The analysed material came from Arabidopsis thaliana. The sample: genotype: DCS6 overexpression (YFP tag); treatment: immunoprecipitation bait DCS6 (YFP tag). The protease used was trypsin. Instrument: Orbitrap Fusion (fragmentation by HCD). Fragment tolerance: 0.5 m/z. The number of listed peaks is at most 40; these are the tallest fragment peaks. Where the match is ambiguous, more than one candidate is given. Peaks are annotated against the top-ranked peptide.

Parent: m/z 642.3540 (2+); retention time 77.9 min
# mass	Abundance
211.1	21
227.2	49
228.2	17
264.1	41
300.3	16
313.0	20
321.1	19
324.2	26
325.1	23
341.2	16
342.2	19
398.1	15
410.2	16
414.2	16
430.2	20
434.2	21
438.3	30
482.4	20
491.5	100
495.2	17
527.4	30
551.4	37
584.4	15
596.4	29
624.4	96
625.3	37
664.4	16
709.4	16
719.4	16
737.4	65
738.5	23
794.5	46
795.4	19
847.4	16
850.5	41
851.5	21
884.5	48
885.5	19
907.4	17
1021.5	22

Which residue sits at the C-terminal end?
Asparagine (N)

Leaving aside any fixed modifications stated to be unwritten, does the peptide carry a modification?
No.

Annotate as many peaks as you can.
264.1 (y2 +MN); 321.1 (y3 +G); 434.2 (y4 +I); 847.4 (y9); 227.2 (b2 +IL); 324.2 (b3 +P); 551.4 (b6 +IGG); 664.4 (b7 +L); 850.5 (b9 +GE); 851.5 (b9 iso1)

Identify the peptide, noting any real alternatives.
ILPIGGLGEIGMN - near certain

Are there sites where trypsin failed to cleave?
None.

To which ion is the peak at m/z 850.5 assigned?
m/z 850.5 represents b9, namely the first 9 residues (ILPIGGLGE), charge 1+.

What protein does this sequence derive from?
Ribonuclease J (RNJ, Q84W56), residues 112 to 124 (other genes whose proteins hold it: 1).